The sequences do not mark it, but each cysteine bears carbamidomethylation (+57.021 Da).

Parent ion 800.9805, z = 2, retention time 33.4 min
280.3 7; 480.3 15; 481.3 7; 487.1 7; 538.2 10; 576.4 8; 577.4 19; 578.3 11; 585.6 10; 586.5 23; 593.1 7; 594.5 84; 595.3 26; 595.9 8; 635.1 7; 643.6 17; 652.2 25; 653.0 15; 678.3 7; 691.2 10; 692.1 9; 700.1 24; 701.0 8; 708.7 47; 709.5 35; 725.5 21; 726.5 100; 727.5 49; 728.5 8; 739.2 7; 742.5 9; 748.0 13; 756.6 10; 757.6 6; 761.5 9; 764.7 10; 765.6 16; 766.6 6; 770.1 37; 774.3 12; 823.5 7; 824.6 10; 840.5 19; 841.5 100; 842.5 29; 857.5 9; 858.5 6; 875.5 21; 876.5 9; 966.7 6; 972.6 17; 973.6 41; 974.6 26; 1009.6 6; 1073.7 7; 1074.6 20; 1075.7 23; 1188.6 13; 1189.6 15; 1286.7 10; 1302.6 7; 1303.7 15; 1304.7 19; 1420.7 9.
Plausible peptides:
1. ALLDNTK[Label:2H(4)]DK[Label:2H(4)]NTVVR[Label:13C(6)] - firm
PTMs: a SILAC label on K7, a SILAC label on K9 and a heavy SILAC label on R14; Calculated mass: 1599.9491 Da; Error: -1.7 ppm; Explained intensity: 59%; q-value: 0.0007; Source protein: Stalled ribosome sensor GCN1 (GCN1, Q92616)
What each peak is:
280.3 7 "unknown"; 480.3 15 "y(4)"; 481.3 7 "unknown"; 487.1 7 "unknown"; 538.2 10 "unknown"; 576.4 8 "y(5)-H2O"; 577.4 19 "y(5)-NH3"; 578.3 11 "unknown"; 585.6 10 "unknown"; 586.5 23 "unknown"; 593.1 7 "unknown"; 594.5 84 "y(5)"; 595.3 26 "unknown"; 595.9 8 "unknown"; 635.1 7 "unknown"; 643.6 17 "unknown"; 652.2 25 "unknown"; 653.0 15 "unknown"; 678.3 7 "unknown"; 691.2 10 "unknown"; 692.1 9 "unknown"; 700.1 24 "y(12)-H2O++"; 701.0 8 "unknown"; 708.7 47 "y(12)++"; 709.5 35 "unknown"; 725.5 21 "unknown"; 726.5 100 "y(6)"; 727.5 49 "y(6) isotope"; 728.5 8 "unknown"; 739.2 7 "unknown"; 742.5 9 "unknown"; 748.0 13 "unknown"; 756.6 10 "y(13)-H2O++"; 757.6 6 "unknown"; 761.5 9 "unknown"; 764.7 10 "unknown"; 765.6 16 "y(13)++"; 766.6 6 "unknown"; 770.1 37 "unknown"; 774.3 12 "unknown"; 823.5 7 "y(7)-H2O"; 824.6 10 "y(7)-NH3"; 840.5 19 "unknown"; 841.5 100 "y(7)"; 842.5 29 "y(7) isotope"; 857.5 9 "b(8)-H2O"; 858.5 6 "unknown"; 875.5 21 "b(8)"; 876.5 9 "b(8) isotope"; 966.7 6 "unknown"; 972.6 17 "unknown"; 973.6 41 "y(8)"; 974.6 26 "y(8) isotope"; 1009.6 6 "unknown"; 1073.7 7 "unknown"; 1074.6 20 "y(9)"; 1075.7 23 "unknown"; 1188.6 13 "y(10)"; 1189.6 15 "unknown"; 1286.7 10 "y(11)-NH3"; 1302.6 7 "unknown"; 1303.7 15 "y(11)"; 1304.7 19 "b(12)-NH3"; 1420.7 9 "b(13)".

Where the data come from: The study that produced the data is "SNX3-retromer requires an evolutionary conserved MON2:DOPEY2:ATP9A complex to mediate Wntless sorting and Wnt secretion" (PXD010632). The analysed material came from Homo sapiens. Experimental condition: strain: RPE-1; material: cell lysate; extract: GFP nanotrap immunoprecipitation; silac channels: GFP (light), GFP-SNX3 (medium), GFP-SNX12 (heavy). The digesting enzyme was trypsin. Instrument used: LTQ Orbitrap Velos. Fragmentation used: CID. Fragment m/z values are accurate only to about 0.5.